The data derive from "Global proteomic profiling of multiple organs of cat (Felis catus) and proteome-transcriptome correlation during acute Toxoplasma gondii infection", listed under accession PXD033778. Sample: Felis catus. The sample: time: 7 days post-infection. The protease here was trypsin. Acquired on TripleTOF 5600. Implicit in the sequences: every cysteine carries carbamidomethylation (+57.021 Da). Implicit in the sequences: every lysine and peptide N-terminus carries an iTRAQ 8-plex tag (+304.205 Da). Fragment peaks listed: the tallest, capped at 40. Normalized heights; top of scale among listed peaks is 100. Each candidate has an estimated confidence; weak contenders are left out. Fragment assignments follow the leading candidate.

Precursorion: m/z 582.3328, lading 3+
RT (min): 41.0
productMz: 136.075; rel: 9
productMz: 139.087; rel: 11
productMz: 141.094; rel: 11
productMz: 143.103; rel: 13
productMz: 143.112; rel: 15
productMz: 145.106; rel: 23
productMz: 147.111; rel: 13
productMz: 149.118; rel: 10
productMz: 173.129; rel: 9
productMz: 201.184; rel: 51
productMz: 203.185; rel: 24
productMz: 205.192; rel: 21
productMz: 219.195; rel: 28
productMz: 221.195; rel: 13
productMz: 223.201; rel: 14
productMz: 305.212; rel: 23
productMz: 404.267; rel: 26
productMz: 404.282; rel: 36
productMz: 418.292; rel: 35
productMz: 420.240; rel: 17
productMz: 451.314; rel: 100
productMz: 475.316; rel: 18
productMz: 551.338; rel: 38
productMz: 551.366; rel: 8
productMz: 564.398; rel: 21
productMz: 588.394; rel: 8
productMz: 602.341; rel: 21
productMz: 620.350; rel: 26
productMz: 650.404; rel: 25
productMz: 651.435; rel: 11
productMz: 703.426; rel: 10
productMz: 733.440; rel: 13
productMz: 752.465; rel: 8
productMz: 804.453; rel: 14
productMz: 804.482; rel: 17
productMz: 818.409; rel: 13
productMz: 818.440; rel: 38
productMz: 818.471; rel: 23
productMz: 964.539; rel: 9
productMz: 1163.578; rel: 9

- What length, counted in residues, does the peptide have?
  Residues: 10.

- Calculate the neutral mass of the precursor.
  The m/z less the proton mass (1.00728), all multiplied by 3, is 1743.977 Da.

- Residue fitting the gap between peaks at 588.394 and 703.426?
  Observed 115.032, residue mass 115.027, matched to aspartate (D).

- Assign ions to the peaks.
  451.314: y1+
564.398: y2+
651.435: y3+
418.292: b1+
475.316: b2+
588.394: b3+
703.426: b4+
818.471: b5+
1163.578: b8-H2O+
305.212: intact tag

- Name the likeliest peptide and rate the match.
  LGLDDFESLK, probability 99%

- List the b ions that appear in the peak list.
  b1, b2, b3, b4 and b5.

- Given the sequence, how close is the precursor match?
  m/z calculated: 582.3362. Resulting error: -5.9 ppm.